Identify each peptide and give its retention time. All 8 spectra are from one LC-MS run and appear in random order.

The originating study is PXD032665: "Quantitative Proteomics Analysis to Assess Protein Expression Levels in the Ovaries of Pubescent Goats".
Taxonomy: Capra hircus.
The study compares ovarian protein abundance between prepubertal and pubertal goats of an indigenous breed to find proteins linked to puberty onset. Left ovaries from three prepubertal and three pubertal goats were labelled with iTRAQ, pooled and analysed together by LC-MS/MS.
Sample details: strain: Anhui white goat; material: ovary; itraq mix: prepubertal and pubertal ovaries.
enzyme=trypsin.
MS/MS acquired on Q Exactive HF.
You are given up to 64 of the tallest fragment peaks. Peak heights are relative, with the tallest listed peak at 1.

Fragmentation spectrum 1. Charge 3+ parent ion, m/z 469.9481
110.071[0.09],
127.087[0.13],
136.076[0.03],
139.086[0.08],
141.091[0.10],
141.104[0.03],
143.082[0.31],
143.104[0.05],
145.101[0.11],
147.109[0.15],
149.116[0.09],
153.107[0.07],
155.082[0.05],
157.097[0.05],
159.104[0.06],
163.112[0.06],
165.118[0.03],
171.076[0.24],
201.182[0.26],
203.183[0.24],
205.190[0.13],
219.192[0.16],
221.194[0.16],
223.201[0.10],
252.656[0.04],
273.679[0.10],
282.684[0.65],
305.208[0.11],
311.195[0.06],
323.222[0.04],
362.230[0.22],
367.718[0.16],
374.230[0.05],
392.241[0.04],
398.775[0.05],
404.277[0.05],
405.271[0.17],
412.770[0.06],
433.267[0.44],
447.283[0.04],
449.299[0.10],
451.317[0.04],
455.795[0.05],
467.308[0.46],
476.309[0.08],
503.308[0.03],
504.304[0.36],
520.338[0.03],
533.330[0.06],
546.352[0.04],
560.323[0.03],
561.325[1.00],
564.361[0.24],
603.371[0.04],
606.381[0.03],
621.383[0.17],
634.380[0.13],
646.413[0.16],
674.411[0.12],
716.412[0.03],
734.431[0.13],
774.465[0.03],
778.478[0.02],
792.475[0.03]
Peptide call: (+304.21)-GAAGLP(+15.99)GP(+15.99)K(+304.21) (fairly confident, 90%)
Fragment matches: 143.082 = internal AA; 171.076 = internal P(+15.99)G; 282.684 = y_2²⁺; 305.208 = tag ion; 311.195 = y_3²⁺; 362.230 = b_1; 367.718 = y_4²⁺; 405.271 = a_2; 433.267 = b_2; 451.317 = y_1; 476.309 = a_3; 504.304 = b_3; 533.330 = a_4; 546.352 = y_2-H2O; 561.325 = b_4; 564.361 = y_2; 603.371 = y_3-H2O; 621.383 = y_3; 646.413 = a_5; 674.411 = b_5; 734.431 = y_4
Retention time: 25.5 min

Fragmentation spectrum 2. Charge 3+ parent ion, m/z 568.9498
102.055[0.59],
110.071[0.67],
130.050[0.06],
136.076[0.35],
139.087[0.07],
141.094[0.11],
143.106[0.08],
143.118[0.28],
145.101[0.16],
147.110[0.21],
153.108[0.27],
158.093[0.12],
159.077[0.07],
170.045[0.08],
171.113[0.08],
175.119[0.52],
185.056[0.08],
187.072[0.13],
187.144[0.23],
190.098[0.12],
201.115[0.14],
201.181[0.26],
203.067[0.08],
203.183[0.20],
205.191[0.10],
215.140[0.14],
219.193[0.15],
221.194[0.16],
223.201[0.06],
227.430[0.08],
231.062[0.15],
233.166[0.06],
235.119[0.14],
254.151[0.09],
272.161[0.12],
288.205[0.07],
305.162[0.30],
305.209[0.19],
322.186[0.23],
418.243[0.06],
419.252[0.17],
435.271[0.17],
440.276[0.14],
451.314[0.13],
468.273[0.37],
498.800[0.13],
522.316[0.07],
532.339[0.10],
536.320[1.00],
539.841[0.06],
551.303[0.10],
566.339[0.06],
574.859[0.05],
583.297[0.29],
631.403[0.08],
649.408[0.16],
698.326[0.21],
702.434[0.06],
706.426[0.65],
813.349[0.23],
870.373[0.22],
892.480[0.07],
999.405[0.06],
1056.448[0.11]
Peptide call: (+304.21)-YDDDGEGITLFR (confident, 99%)
Fragment matches: 102.055 = immonium E; 136.076 = immonium Y; 143.118 = internal GI-CO; 158.093 = y_1-NH3; 159.077 = internal GE-CO; 171.113 = internal GI; 175.119 = y_1; 187.072 = internal GE; 187.144 = internal IT-CO; 203.067 = internal DD-CO; 215.140 = internal IT; 231.062 = internal DD; 254.151 = internal GIT-H2O; 272.161 = internal GIT; 305.162 = y_2-NH3; 305.209 = tag ion; 322.186 = y_2; 418.243 = y_7²⁺; 435.271 = y_3; 440.276 = a_1; 468.273 = b_1; 536.320 = y_4; 583.297 = b_2; 631.403 = y_5-H2O; 649.408 = y_5; 698.326 = b_3; 706.426 = y_6; 813.349 = b_4; 870.373 = b_5; 892.480 = y_8; 999.405 = b_6; 1056.448 = b_7
Retention time: 45.6 min

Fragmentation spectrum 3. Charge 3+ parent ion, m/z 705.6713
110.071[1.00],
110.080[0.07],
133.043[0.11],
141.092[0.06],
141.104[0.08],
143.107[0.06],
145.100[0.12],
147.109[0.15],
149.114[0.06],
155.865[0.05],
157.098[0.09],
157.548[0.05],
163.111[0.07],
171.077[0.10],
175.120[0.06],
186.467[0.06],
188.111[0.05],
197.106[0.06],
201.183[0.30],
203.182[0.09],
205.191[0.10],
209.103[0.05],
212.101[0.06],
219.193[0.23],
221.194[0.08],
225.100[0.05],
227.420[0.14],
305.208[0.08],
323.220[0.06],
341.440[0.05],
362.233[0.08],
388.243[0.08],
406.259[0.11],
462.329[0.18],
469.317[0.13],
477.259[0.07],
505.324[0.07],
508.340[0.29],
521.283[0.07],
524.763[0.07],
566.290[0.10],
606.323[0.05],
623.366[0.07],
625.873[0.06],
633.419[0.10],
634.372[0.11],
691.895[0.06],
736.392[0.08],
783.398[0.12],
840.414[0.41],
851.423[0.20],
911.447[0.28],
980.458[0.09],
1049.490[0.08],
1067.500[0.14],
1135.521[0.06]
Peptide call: (+304.21)-TC(+57.02)VADESHAGC(+57.02)D(+57.02)K(+304.21) (fairly confident, 90%)
Fragment matches: 110.071 = immonium H; 133.043 = immonium C(cam); 209.103 = internal HA; 225.100 = internal SH; 406.259 = b_1; 524.763 = y_6²⁺; 566.290 = b_2; 623.366 = y_2; 736.392 = b_4; 783.398 = y_3; 840.414 = y_4; 851.423 = b_5; 911.447 = y_5; 980.458 = b_6; 1049.490 = b_7-H2O; 1067.500 = b_7
Retention time: 22.9 min

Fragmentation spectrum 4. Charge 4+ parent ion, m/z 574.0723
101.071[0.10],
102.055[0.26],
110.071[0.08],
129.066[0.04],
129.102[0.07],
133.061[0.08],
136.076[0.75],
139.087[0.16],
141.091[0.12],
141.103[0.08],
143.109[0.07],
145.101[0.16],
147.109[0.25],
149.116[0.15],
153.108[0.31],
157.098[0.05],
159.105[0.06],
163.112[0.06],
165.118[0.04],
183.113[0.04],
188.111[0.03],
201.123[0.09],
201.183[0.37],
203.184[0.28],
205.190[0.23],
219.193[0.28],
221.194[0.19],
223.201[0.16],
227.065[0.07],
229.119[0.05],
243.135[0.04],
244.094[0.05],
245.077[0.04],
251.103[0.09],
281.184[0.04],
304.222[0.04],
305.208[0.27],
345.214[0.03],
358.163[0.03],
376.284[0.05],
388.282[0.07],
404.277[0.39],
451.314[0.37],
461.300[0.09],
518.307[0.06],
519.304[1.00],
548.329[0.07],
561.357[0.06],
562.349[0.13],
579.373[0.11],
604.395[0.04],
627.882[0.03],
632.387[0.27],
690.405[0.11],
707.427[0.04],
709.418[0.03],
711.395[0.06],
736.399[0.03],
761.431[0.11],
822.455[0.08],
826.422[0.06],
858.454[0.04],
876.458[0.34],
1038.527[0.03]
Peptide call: (+304.21)-VDLEDYK(+304.21)N(+0.98)QQK(+304.21) (confident, 99%)
Fragment matches: 101.071 = immonium Q; 102.055 = immonium E; 136.076 = immonium Y; 201.123 = internal DL-CO; 227.065 = internal ED-H2O; 229.119 = internal DL; 245.077 = internal ED; 305.208 = tag ion; 376.284 = a_1; 404.277 = b_1; 451.314 = y_1; 519.304 = b_2; 548.329 = internal K(+304.21)N(+0.98); 562.349 = y_2-NH3; 579.373 = y_2; 604.395 = a_3; 627.882 = y_5²⁺; 632.387 = b_3; 690.405 = y_3-NH3; 707.427 = y_3; 709.418 = y_6²⁺; 711.395 = internal DYK(+304.21); 761.431 = b_4; 822.455 = y_4; 826.422 = internal DYK(+304.21)N(+0.98); 858.454 = b_5-H2O; 876.458 = b_5
Retention time: 34.3 min

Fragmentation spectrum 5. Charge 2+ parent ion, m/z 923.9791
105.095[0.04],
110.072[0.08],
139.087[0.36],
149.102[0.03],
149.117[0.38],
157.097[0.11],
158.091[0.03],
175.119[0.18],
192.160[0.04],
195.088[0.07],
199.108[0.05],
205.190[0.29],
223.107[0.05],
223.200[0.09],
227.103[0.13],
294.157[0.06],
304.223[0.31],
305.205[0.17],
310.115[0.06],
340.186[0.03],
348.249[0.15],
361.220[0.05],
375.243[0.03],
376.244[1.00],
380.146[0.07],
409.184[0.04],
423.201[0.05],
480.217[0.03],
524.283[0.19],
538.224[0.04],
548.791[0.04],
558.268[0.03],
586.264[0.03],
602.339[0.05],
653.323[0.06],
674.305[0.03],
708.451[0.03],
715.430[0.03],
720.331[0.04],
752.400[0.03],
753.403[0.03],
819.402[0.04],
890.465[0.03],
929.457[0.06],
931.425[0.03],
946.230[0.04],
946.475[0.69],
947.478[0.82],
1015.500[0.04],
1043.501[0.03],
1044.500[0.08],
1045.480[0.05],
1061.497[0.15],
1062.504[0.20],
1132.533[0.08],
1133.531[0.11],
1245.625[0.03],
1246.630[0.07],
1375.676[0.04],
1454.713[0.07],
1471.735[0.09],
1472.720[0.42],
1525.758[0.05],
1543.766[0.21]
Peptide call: (+304.21)-APEIAN(+0.98)GHVEYSVR (confident, 99%)
Fragment matches: 110.072 = immonium H; 158.091 = y_1-NH3; 175.119 = y_1; 294.157 = internal GHV; 310.115 = internal N(+0.98)GH; 340.186 = internal PEI; 348.249 = a_1; 361.220 = y_3; 376.244 = b_1; 380.146 = internal EYS; 409.184 = internal N(+0.98)GHV; 423.201 = internal GHVE; 524.283 = y_4; 558.268 = y_10-NH3²⁺; 602.339 = b_3; 653.323 = y_5; 715.430 = b_4; 752.400 = y_6; 929.457 = y_8-NH3; 946.475 = y_8; 947.478 = y_8 isotope; 1043.501 = y_9-H2O; 1061.497 = y_9; 1062.504 = y_9 isotope; 1132.533 = y_10; 1245.625 = y_11; 1454.713 = y_13-NH3; 1471.735 = y_13
Retention time: 33.5 min

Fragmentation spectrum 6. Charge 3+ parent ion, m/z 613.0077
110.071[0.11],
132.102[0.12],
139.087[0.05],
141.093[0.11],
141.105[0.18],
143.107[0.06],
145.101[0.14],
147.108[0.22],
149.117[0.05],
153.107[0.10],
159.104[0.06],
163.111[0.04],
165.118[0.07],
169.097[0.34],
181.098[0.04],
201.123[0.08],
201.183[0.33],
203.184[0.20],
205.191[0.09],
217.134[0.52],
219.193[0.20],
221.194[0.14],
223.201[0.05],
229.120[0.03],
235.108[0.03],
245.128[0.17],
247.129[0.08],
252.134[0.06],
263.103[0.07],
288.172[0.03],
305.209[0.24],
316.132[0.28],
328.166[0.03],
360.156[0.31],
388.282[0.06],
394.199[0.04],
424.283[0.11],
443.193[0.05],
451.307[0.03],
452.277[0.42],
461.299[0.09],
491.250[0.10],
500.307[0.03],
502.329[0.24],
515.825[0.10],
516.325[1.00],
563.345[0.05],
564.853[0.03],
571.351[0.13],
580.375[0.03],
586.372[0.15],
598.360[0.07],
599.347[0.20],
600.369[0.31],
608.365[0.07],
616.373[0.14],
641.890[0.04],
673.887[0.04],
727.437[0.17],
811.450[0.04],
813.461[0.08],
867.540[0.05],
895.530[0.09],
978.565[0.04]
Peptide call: (+304.21)-FFK(+304.21)PAM(+15.99)PFDL (fairly confident, 95%)
Fragment matches: 132.102 = y_1; 229.120 = y_2-H2O; 247.129 = y_2; 316.132 = internal PAM(+15.99); 360.156 = internal PFD; 394.199 = y_3; 424.283 = a_1; 452.277 = b_1; 491.250 = y_4; 516.325 = b_3²⁺; 564.853 = b_4²⁺; 571.351 = a_2; 599.347 = b_2; 600.369 = b_5²⁺; 673.887 = b_6²⁺
Retention time: 55.6 min

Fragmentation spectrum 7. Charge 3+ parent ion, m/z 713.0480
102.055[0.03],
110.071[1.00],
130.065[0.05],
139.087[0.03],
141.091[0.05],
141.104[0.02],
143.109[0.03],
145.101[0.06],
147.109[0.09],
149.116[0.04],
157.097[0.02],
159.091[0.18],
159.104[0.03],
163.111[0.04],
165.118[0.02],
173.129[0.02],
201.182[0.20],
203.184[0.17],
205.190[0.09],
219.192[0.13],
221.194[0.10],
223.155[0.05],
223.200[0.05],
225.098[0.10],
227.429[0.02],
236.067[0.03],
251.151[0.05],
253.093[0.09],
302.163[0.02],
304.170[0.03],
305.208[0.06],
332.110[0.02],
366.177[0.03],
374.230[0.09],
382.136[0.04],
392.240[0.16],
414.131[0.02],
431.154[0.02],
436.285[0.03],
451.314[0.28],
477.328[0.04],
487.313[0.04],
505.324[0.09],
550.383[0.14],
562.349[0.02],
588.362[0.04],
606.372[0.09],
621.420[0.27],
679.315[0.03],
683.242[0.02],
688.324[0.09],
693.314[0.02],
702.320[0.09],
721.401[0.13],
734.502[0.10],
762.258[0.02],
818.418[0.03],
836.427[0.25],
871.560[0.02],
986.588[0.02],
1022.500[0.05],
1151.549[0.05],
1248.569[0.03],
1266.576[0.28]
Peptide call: (+304.21)-SLTN(+0.98)DWEDHLAVK(+304.21) (confident, 99%)
Fragment matches: 102.055 = immonium E; 110.071 = immonium H; 159.091 = immonium W; 223.155 = internal HL-CO; 225.098 = internal DH-CO; 251.151 = internal HL; 253.093 = internal DH; 305.208 = tag ion; 366.177 = internal DHL; 382.136 = internal EDH; 392.240 = b_1; 431.154 = internal DWE; 436.285 = y_5²⁺; 451.314 = y_1; 477.328 = a_2; 487.313 = b_2-H2O; 505.324 = b_2; 550.383 = y_2; 588.362 = b_3-H2O; 606.372 = b_3; 621.420 = y_3; 693.314 = b_9-H2O²⁺; 702.320 = b_9²⁺; 721.401 = b_4; 734.502 = y_4; 818.418 = b_5-H2O; 836.427 = b_5; 871.560 = y_5; 986.588 = y_6; 1022.500 = b_6; 1151.549 = b_7; 1248.569 = b_8-H2O; 1266.576 = b_8
Retention time: 41.5 min

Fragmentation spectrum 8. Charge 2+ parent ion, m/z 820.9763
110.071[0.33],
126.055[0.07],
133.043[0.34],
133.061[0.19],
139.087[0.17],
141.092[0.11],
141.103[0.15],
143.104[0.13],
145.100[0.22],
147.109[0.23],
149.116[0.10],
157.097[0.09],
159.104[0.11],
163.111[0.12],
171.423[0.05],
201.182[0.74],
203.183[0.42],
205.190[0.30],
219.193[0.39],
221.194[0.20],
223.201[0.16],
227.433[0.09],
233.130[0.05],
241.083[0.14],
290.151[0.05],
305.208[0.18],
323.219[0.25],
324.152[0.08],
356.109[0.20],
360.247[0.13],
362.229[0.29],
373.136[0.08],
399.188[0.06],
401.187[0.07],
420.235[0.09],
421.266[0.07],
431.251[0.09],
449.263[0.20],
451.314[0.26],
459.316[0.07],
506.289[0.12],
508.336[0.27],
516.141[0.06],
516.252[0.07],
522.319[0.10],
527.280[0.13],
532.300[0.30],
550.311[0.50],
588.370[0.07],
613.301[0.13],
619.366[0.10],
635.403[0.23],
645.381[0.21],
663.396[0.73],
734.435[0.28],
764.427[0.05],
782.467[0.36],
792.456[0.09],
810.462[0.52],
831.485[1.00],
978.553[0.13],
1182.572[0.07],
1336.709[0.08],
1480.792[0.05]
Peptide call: (+304.21)-GSTLFPPEGK(+304.21) (confident, 99%)
Fragment matches: 305.208 = tag ion; 324.152 = internal PPE; 362.229 = b_1; 421.266 = a_2; 431.251 = b_2-H2O; 449.263 = b_2; 451.314 = y_1; 508.336 = y_2; 522.319 = a_3; 532.300 = b_3-H2O; 550.311 = b_3; 619.366 = y_3-H2O; 635.403 = a_4; 645.381 = b_4-H2O; 663.396 = b_4; 734.435 = y_4; 782.467 = a_5; 792.456 = b_5-H2O; 810.462 = b_5; 831.485 = y_5; 978.553 = y_6
Retention time: 37.0 min